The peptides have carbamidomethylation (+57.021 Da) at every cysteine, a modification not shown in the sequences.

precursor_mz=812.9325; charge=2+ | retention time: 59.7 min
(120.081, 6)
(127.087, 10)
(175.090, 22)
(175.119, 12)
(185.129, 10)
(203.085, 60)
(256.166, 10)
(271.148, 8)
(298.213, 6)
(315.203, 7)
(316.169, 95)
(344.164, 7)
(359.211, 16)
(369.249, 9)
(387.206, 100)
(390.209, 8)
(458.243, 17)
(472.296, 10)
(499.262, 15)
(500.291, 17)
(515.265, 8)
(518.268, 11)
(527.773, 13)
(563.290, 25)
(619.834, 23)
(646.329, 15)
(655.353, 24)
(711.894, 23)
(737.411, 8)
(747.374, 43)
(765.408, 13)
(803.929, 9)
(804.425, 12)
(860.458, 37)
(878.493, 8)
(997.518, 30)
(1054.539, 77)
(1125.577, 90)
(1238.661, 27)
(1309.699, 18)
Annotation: 387.206 -> b4, 316.169 -> b3, 1125.577 -> y10, 1054.539 -> y9, 203.085 -> b2, 747.374 -> y6, 860.458 -> y7, 997.518 -> y8, 1238.661 -> y11, 563.290 -> y10²⁺, 655.353 -> y12²⁺, 619.834 -> y11²⁺, 711.894 -> y13²⁺, 175.090 -> a2, 1309.699 -> y12, 500.291 -> b5, 359.211 -> a4, 499.262 -> y8²⁺, 646.329 -> y5, 527.773 -> y9²⁺, 765.408 -> b8, 175.119 -> y1, 804.425 -> prec-NH3²⁺, 518.268 -> y4, 256.166 -> int(AIA), 185.129 -> int(LA), 472.296 -> a5, 369.249 -> int(LAIA), 803.929 -> prec-H2O²⁺, 878.493 -> b9, 737.411 -> a8, 390.209 -> y3, 298.213 -> int(LAI)
Best hit: AMLAIAGHLTQQNTR
How sure: 99%
PTMs: none
Elemental formula: C68H117N23O21S
Monoisotopic mass: 1623.8515 Da
Cleavages seen: 12 of 14
Precursor neutral mass: 1623.850 Da
Termini: one end was not made by the enzyme

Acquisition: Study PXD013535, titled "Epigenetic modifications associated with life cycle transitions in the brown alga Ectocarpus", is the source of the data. Source organism: Ectocarpus siliculosus. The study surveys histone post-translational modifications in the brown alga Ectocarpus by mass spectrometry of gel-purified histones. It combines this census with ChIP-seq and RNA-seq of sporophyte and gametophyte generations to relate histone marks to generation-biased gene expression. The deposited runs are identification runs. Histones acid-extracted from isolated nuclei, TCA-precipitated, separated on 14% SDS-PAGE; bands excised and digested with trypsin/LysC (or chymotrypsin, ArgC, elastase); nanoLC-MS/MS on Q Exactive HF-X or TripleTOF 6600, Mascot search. Sample conditions: strain: Ec32; material: histones from isolated nuclei; extract: acid-extracted histones, SDS-PAGE gel band, protease digest. Proteolysis was carried out with trypsin. The fragmentation method was HCD, and the measurements were made on Q Exactive HF-X.